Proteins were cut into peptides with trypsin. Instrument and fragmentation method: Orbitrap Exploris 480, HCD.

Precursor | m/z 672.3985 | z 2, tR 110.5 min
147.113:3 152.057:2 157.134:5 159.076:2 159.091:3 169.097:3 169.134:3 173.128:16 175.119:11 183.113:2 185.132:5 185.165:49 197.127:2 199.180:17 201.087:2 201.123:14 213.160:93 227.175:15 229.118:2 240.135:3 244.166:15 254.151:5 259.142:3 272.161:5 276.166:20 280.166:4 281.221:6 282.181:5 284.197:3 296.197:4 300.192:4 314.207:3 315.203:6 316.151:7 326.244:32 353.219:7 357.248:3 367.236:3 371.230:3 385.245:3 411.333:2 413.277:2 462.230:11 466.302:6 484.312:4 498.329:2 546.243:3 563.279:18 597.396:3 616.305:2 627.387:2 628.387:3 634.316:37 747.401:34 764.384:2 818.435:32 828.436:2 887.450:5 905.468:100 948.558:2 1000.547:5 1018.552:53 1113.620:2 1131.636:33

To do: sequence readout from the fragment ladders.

Neutral precursor mass: 1342.782 Da, from m/z 672.3985 at charge 2+.

In the y series, reading runs from the C-terminus and begins at water plus a proton (19.018):
y1 175.119: +156.101 = R
y2 276.166: +101.047 = T
y? 462.230: +186.064 = a gap that fits W, or A + D, or E + G (order open)
y? 563.279: +101.049 = T
y? 634.316: +71.037 = A
y? 747.401: +113.085 = L/I
y? 818.435: +71.034 = A
y? 905.468: +87.033 = S
y? 1018.552: +113.084 = L/I
y? 1131.636: +113.084 = L/I
The gap from the last y ion to the whole peptide (MH+) is 212.15, which corresponds to a gap that fits L/I + V (order open)

b ions in order from the N-terminus, measured from a proton (1.007):
b2 213.160: +212.153 = a gap that fits L/I + V (order open)
b3 326.244: +113.084 = L/I
b? 597.396: +271.152 = a gap, not read here

Reading, N- to C-terminus: (212.153 Da)LLSALAT(186.064 Da)TR (unresolved stretches are given as masses). I and L are not distinguished.

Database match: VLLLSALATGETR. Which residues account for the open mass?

VL weighs 212.152, for the gap of 212.153.
GE weighs 186.064, for the gap of 186.064.
The peptide's calculated mass is 1342.782 Da.

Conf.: 0.99
Peaks accounted for: 159.076 int SA, 173.128 int LS-28, 175.119 y1, 183.113 int LS-18, 185.165 a2, 199.180 int LL-28, 201.123 int LS, 213.160 b2, 227.175 int LL, 254.151 int LSA-18, 259.142 y2-17, 272.161 int LSA, 276.166 y2, 296.197 int LLS-18, 314.207 int LLS, 326.244 b3, 385.245 int LLSA, 462.230 y4, 563.279 y5, 597.396 b6, 616.305 y6-18, 634.316 y6, 747.401 y7, 818.435 y8, 887.450 y9-18, 905.468 y9, 1000.547 y10-18, 1018.552 y10, 1113.620 y11-18, 1131.636 y11